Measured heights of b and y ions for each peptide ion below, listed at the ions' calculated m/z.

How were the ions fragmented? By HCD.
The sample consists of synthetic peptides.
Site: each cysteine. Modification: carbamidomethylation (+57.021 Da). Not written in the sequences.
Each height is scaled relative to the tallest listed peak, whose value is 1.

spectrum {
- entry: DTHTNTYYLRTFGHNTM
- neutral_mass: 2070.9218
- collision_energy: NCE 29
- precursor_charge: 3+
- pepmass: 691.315
"M/Z","Rel. Int.","annotation"
"150.058","0.30","y1"
"217.082","0.12","b2"
"251.106","0.42","y2"
"354.141","0.68","b3"
"365.149","0.15","y3"
"455.188","0.29","b4"
"502.208","0.13","y4"
"559.229","0.11","y5"
"569.231","0.06","b5"
"620.301","0.31","y10^2+"
"633.299","0.40","b10^2+"
"683.823","0.10","b11^2+"
"752.356","0.19","y12^2+"
"757.357","0.17","b12^2+"
"785.868","0.74","b13^2+"
"809.378","0.43","y13^2+"
"854.397","0.78","b14^2+"
"859.901","1.00","y14^2+"
"911.419","0.31","b15^2+"
"928.431","0.23","y15^2+"
"963.447","0.10","y8"
"1076.531","0.08","y9"
}

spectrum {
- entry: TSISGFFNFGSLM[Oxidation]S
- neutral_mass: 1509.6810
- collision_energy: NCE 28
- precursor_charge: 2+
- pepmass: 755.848
"M/Z","Rel. Int.","annotation"
"106.050","0.03","y1"
"189.087","0.32","b2"
"253.085","1.00","y2"
"302.171","0.10","b3"
"366.169","0.28","y3"
"389.203","0.13","b4"
"446.225","0.04","b5"
"453.201","0.09","y4"
"510.223","0.22","y5"
"593.293","0.17","b6"
"657.291","0.34","y6"
"740.361","0.07","b7"
"771.334","0.20","y7"
"854.404","0.17","b8"
"918.403","0.14","y8"
"1001.473","0.13","b9"
"1058.494","0.07","b10"
"1122.492","0.05","y10"
"1145.526","0.15","b11"
"1209.525","0.05","y11"
"1258.610","0.06","b12"
}

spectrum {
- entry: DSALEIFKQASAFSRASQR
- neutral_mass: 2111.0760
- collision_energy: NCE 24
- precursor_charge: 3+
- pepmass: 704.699
"M/Z","Rel. Int.","annotation"
"175.119","0.02","y1"
"203.066","0.01","b2"
"274.103","0.03","b3"
"303.178","0.01","y2"
"387.187","0.01","b4"
"461.247","0.01","y4"
"516.230","0.02","b5"
"540.781","0.01","y10^2+"
"552.290","0.01","b10^2+"
"604.810","0.02","y11^2+"
"617.348","0.01","y5"
"629.314","0.01","b6"
"668.858","0.03","y12^2+"
"704.380","1.00","y6"
"742.392","0.06","y13^2+"
"776.383","0.01","b7"
"798.934","0.05","y14^2+"
"863.455","0.06","y15^2+"
"919.997","0.02","y16^2+"
"955.516","0.01","y17^2+"
"969.489","0.02","b18^2+"
}

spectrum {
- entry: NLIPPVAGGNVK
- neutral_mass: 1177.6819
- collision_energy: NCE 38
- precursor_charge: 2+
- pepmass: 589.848
"M/Z","Rel. Int.","annotation"
"147.113","0.05","y1"
"228.134","0.59","b2"
"246.181","0.03","y2"
"341.218","0.37","b3"
"360.224","0.03","y3"
"371.216","0.19","y8^2+"
"417.246","0.05","y4"
"419.743","0.29","y9^2+"
"474.267","0.16","y5"
"545.304","0.34","y6"
"644.373","0.11","y7"
"741.425","0.41","y8"
"838.478","1.00","y9"
"951.562","0.04","y10"
}

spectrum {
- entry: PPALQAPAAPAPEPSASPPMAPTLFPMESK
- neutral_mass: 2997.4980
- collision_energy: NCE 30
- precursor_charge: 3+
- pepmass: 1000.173
"M/Z","Rel. Int.","annotation"
"147.113","0.02","y1"
"234.145","0.11","y2"
"266.150","0.03","b3"
"363.187","0.05","y3"
"379.234","0.05","b4"
"494.228","0.02","y4"
"507.293","0.08","b5"
"525.270","0.02","y9^2+"
"578.330","0.18","b6"
"591.281","0.41","y5"
"674.836","0.07","y12^2+"
"723.362","1.00","y13^2+"
"738.349","0.18","y6"
"746.420","0.13","b8"
"817.457","0.51","b9"
"851.433","0.05","y7"
"894.439","0.06","y17^2+"
"914.509","0.03","b10"
"952.481","0.02","y8"
"985.547","0.59","b11"
"1049.534","0.36","y9"
"1120.571","0.10","y10"
"1211.642","0.41","b13"
"1251.611","0.03","y11"
"1348.664","0.16","y12"
"1445.717","0.37","y13"
"1532.749","0.06","y14"
"1553.796","0.12","b17"
}

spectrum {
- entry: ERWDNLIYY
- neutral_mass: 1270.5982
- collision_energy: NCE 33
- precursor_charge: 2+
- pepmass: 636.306
"M/Z","Rel. Int.","annotation"
"182.081","0.22","y1"
"286.151","0.02","b2"
"345.145","0.54","y2"
"351.154","0.03","b5^2+"
"407.696","0.03","b6^2+"
"587.257","0.13","b4"
"701.300","0.32","b5"
"814.384","0.86","b6"
"927.468","1.00","b7"
"1090.532","0.11","b8"
}

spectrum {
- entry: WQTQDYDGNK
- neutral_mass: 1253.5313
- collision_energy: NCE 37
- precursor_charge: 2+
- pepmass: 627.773
"M/Z","Rel. Int.","annotation"
"147.113","0.39","y1"
"261.156","0.20","y2"
"315.145","0.19","b2"
"318.177","0.76","y3"
"416.193","0.20","b3"
"433.204","1.00","y4"
"596.267","0.54","y5"
"711.294","0.23","y6"
"822.342","0.17","b6"
"839.353","0.08","y7"
"940.401","0.29","y8"
}